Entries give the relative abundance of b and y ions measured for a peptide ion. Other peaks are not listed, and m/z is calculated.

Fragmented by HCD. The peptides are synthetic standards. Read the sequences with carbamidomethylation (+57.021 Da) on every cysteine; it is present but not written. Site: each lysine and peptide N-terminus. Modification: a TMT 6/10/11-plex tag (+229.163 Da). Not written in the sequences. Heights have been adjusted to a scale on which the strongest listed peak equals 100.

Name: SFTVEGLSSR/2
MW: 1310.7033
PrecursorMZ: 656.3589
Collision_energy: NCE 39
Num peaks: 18
175.119 100 y1
262.151 21 y2
317.202 75 b1
349.183 15 y3
462.267 6 y4
464.271 35 b2
519.289 96 y5
565.318 58 b3
648.331 19 y6
664.387 45 b4
747.400 14 y7
793.429 39 b5
848.447 20 y8
850.451 61 b6
963.535 15 b7
995.516 19 y9
1050.567 7 b8
1137.599 11 b9

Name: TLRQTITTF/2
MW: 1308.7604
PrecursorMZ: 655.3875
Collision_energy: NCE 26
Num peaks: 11
166.086 11 y1
267.134 28 y2
331.218 6 b1
368.182 13 y3
415.258 8 b5(2+)
471.800 17 b6(2+)
522.324 57 b7(2+)
572.848 100 b8(2+)
942.593 32 b6
979.557 10 y8
1043.641 28 b7

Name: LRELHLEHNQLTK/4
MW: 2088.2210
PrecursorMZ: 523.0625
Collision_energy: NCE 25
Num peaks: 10
376.276 14 y1
457.928 36 b9(3+)
477.323 64 y2
500.614 100 b10(3+)
538.309 29 b11(3+)
560.837 7 b7(2+)
590.407 36 y3
629.367 29 b8(2+)
686.388 21 b9(2+)
718.466 7 y4

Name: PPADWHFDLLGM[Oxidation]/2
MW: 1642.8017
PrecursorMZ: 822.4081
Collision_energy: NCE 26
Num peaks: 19
166.053 3 y1
223.075 8 y2
336.159 8 y3
449.243 4 y4
467.243 8 b6(2+)
540.777 7 b7(2+)
564.270 3 y5
598.290 55 b8(2+)
610.340 20 b4
654.832 100 b9(2+)
711.374 61 b10(2+)
739.885 36 b11(2+)
796.419 4 b5
848.397 2 y7
933.478 8 b6
1034.476 6 y8
1080.546 3 b7
1195.573 4 b8
1308.657 2 b9

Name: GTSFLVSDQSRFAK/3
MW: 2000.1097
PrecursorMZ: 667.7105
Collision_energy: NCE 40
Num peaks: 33
287.192 20 b1
297.694 2 y3(2+)
375.745 4 y4(2+)
376.276 70 y1
388.239 17 b2
419.261 5 y5(2+)
447.313 41 y2
475.271 39 b3
483.290 86 y6(2+)
540.804 5 y7(2+)
584.320 5 y8(2+)
594.381 59 y3
622.340 100 b4
633.854 9 y9(2+)
690.396 11 y10(2+)
704.375 10 b11(2+)
735.424 94 b5
763.930 8 y11(2+)
777.909 4 b12(2+)
807.446 24 y12(2+)
813.428 5 b13(2+)
834.492 35 b6
837.514 3 y5
857.970 6 y13(2+)
921.524 13 b7
965.573 12 y6
1036.551 38 b8
1080.600 5 y7
1164.610 4 b9
1167.632 20 y8
1251.642 4 b10
1266.700 16 y9
1379.784 9 y10

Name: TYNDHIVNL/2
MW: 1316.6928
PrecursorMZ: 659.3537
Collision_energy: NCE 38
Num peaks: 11
246.145 5 y2
331.218 3 b1
430.709 100 b5(2+)
487.251 15 b6(2+)
494.281 3 b2
536.785 4 b7(2+)
593.806 2 b8(2+)
608.324 6 b3
723.351 87 b4
860.410 21 b5
973.494 1 b6

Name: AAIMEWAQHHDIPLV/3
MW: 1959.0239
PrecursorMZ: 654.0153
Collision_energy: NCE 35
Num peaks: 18
118.086 4 y1
231.170 6 y2
301.207 2 b1
328.223 17 y3
372.244 6 b2
485.328 19 b3
616.369 12 b4
634.326 7 b9(2+)
702.856 9 b10(2+)
745.412 23 b5
760.369 100 b11(2+)
794.901 1 y13(2+)
816.911 24 b12(2+)
865.438 1 b13(2+)
931.491 5 b6
1002.528 6 b7
1130.587 10 b8
1267.646 2 b9

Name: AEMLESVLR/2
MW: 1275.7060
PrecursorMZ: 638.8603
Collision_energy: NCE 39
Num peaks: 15
175.119 100 y1
288.203 10 y2
301.207 23 b1
387.271 6 y3
430.250 38 b2
474.303 48 y4
561.290 49 b3
603.346 7 y5
674.374 46 b4
716.430 11 y6
803.417 55 b5
847.471 29 y7
890.449 72 b6
976.513 23 y8
989.518 22 b7

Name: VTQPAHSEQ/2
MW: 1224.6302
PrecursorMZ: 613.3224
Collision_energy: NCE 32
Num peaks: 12
147.076 23 y1
329.239 12 b1
363.151 11 y3
430.286 8 b2
432.250 99 b6(2+)
475.766 81 b7(2+)
500.210 36 y4
540.288 89 b8(2+)
558.345 51 b3
668.300 18 y6
726.435 100 b5
863.494 20 b6

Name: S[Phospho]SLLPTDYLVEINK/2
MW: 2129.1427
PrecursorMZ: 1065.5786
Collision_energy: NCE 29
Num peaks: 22
376.276 17 y1
397.169 19 b1
484.201 4 b2
490.319 25 y2
597.285 26 b3
603.403 16 y3
710.369 100 b4
732.445 26 y4
831.514 11 y5
944.598 7 y6
1023.496 22 b7
1107.661 32 y7
1186.559 3 b8
1222.688 5 y8
1299.644 4 b9
1398.712 5 b10
1420.788 86 y10
1527.755 2 b11
1533.873 13 y11
1640.839 3 b12
1646.957 3 y12
1733.989 5 y13